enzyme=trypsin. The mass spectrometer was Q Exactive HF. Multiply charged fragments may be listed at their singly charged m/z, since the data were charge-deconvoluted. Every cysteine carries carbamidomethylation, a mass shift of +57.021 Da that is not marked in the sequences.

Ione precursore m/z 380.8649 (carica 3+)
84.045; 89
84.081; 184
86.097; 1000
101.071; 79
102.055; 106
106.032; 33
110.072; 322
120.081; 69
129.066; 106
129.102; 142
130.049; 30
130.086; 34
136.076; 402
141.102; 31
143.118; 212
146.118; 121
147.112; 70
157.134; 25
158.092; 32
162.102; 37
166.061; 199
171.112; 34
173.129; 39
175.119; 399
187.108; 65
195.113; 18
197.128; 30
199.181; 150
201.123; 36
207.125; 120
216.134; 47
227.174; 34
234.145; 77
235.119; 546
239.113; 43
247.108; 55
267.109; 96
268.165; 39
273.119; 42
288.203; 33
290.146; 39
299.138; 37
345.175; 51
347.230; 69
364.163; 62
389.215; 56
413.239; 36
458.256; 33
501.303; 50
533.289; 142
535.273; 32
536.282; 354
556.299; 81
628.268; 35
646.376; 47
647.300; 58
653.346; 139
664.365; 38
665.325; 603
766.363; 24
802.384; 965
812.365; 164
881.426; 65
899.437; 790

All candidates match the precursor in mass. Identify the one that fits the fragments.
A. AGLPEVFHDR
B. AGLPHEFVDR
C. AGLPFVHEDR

B
Matched b and y ions stand at 6 for A, 10 for B and 6 for C.

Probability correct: 99%
Ions assigned:
  86.10 immonium L/I
  802.38 y6
  899.44 y7
  665.33 y5
  235.12 int. PH
  175.12 y1
  536.28 y4
  110.07 immonium H
  143.12 int. GL-CO
  207.13 int. PH-CO
  102.06 immonium E
  129.07 b2
  267.11 int. HE
  84.05 immonium E-H2O
  101.07 a2
  120.08 immonium F
  881.43 y7-H2O
  364.16 int. PHE
  389.22 y3
  239.11 int. HE-CO
  273.12 y2-NH3
  290.15 y2
  268.17 int. GLP
  171.11 int. GL
  458.26 b5-H2O
  535.27 y9 2+
  158.09 y1-NH3
  195.11 y3 2+